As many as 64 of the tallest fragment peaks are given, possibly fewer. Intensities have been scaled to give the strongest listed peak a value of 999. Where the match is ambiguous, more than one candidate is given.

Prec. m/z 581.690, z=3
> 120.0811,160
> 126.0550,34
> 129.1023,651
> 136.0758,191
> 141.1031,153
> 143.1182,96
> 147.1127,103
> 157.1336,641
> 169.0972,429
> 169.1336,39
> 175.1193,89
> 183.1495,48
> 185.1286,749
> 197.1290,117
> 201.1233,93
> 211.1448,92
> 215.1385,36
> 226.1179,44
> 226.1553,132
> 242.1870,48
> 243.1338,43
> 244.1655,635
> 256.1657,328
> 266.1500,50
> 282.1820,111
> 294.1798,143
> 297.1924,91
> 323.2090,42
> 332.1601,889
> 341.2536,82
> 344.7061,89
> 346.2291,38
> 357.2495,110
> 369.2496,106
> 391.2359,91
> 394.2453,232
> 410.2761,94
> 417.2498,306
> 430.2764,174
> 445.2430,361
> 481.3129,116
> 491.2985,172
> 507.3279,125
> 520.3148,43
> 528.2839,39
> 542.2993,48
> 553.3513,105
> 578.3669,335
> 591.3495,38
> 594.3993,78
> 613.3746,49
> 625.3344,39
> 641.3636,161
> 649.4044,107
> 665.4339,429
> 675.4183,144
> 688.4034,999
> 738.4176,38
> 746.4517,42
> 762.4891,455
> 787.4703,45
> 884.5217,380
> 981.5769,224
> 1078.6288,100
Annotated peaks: 147.1127 [y1 +K]; 244.1655 [y2 +P]; 357.2495 [y3 +L]; 520.3148 [y4 +Y]; 591.3495 [y5 +A]; 688.4034 [y6 +P]; 344.7061 [y6^2]; 787.4703 [y7 +V]; 884.5217 [y8 +P]; 981.5769 [y9 +P]; 1078.6288 [y10 +P]; 185.1286 [b2 +LA]; 256.1657 [b3 +A]; 369.2496 [b4 +L]; 594.3993 [b6 +KP]; 665.4339 [b7 +A]; 762.4891 [b8 +P]; 430.2764 [b9^2 +P]; 129.1023 [y1-H2O]; 226.1553 [y2-H2O]; 157.1336 [a2]; 341.2536 [a4]; 141.1031 [int. PA-CO]; 169.0972 [int. PA]; 169.1336 [int. PV-CO]; 183.1495 [int. LP-CO]; 197.1290 [int. PV]; 211.1448 [int. LP]; 242.1870 [int. LK]; 266.1500 [int. PAP]; 294.1798 [int. PPV]; 297.1924 [int. KPA]; 332.1601 [int. PAY]; 391.2359 [int. PPPV]; 394.2453 [int. KPAP]; 410.2761 [int. ALKP]; 445.2430 [int. PAYL]; 528.2839 [int. PVPAY]; 542.2993 [int. PAYLP]; 625.3344 [int. PPVPAY]; 641.3636 [int. PVPAYL]; 136.0758 [imm. Y]
Hits:
1. LAALKPAPPPVPAYLPK 99%
Modifications: none
Formula: C86H139N19O19
Cleavages seen: 14 of 16
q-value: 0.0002
Observed mass: 1742.048 Da
Residues whose order the peaks leave open: L1-A2, K5-P6

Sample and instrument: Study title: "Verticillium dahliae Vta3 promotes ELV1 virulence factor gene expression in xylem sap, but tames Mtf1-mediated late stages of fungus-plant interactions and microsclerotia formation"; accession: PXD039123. Material from Verticillium dahliae JR2 was analysed. Sample conditions: strain: JR2; material: mycelium; medium: potato dextrose medium; time: 5 days growth; extract: GFP-Trap pull-down eluate. Protease used: trypsin. Analysis was carried out on Q Exactive HF. Peaks come from MaxQuant's processed lists, in which most multiply charged fragments are given as 1+.